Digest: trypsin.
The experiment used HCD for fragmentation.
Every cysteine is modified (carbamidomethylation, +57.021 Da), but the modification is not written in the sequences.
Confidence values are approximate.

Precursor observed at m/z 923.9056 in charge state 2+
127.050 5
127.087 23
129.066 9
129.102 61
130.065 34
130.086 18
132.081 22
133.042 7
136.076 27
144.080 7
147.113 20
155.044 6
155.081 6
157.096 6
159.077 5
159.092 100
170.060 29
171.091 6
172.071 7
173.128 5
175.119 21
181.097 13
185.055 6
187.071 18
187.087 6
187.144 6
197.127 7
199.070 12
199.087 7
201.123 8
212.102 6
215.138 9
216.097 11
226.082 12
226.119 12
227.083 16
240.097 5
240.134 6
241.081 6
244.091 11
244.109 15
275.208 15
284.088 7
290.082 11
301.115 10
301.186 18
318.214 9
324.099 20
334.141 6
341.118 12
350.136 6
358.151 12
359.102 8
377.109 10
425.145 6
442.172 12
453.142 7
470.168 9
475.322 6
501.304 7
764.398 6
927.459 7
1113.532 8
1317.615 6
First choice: unidentified